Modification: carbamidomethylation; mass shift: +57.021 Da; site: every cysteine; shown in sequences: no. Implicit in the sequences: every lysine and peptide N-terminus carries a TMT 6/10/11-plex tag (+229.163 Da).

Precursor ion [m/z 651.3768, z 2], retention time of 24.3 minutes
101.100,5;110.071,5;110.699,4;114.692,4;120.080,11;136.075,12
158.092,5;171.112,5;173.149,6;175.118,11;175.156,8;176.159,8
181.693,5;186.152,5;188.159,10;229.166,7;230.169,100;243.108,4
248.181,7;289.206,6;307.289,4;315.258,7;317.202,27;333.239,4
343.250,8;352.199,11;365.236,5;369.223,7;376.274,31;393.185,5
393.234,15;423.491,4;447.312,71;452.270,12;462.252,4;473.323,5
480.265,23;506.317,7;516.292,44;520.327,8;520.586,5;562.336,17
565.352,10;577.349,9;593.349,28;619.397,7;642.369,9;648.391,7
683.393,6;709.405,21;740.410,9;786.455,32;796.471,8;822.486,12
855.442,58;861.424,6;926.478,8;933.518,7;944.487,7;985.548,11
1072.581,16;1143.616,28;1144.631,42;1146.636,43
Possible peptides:
1. SYLFDAK (0.99)
Theoretical neutral mass: 1300.7433 Da
Share of listed intensity explained: 51%
Bond coverage: 6 of 6
Source protein: ATP synthase subunit b (ATP5PB, A0A8V1A4N7)
Protein positions: 165-171
Observed mass: 1300.739 Da
Order not fixed by the main ion series: none
Assigned peaks:
m/z 120.08: F immonium
m/z 136.08: Y immonium
m/z 230.17: cleaved tag
m/z 289.21: a1
m/z 317.20: b1
m/z 376.27: y1
m/z 447.31: y2
m/z 452.27: a2
m/z 462.25: b2-H2O
m/z 480.27: b2
m/z 562.34: y3
m/z 565.35: a3
m/z 593.35: b3
m/z 642.37: p-H2O²⁺
m/z 709.41: y4
m/z 740.41: b4
m/z 822.49: y5
m/z 855.44: b5
m/z 926.48: b6
m/z 985.55: y6

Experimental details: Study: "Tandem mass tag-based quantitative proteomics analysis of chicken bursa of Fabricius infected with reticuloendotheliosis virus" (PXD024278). The origin of the sample is Gallus gallus. Conditions of this sample: strain: specific-pathogen-free chicken; material: bursa of Fabricius; fraction: 8. The peptides come from proteins digested with trypsin. Run on Q Exactive Plus, fragmented with HCD.